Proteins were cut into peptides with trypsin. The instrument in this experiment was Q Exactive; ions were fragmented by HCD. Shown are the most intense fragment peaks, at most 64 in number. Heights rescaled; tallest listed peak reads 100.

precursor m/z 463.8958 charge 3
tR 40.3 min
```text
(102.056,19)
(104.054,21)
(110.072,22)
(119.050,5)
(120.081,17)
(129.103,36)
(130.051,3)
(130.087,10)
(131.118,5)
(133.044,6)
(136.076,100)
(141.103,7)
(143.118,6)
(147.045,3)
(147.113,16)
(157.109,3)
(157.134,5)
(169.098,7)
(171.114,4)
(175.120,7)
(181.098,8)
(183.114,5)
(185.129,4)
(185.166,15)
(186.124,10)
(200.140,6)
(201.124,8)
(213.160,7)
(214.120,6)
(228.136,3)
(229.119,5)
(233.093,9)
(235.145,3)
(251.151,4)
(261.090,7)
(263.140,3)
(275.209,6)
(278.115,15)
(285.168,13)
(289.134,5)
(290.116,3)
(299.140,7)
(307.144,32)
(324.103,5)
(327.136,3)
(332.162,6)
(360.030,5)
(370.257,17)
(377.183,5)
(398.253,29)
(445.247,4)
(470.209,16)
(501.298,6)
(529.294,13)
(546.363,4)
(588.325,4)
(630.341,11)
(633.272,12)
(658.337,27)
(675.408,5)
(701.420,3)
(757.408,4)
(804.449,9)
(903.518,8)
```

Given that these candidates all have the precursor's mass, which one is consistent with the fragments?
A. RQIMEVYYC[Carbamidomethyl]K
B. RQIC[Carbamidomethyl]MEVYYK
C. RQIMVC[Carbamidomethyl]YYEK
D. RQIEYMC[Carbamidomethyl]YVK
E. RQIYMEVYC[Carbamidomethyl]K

Choice A, RQIMEVYYC[Carbamidomethyl]K. Count the b and y ions that match: 9 for A, 3 for B, 4 for C, 3 for D and 5 for E.

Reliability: 0.99
Explained peaks:
immonium E	102.056
immonium M	104.054
y1-18	129.103
y1-17	130.087
immonium C(cam)	133.044
immonium Y	136.076
y1	147.113
int(EV-28)	201.124
int(EV)	229.119
int(VY-28)	235.145
int(ME)	261.090
int(VY)	263.140
b2	285.168
y2-18	289.134
y2-17	290.116
int(YY-28)	299.140
y2	307.144
int(YC[Carbamidomethyl])	324.103
int(YY)	327.136
a3	370.257
b3	398.253
y3	470.209
a4	501.298
b4	529.294
a5	630.341
y4	633.272
b5	658.337
b6	757.408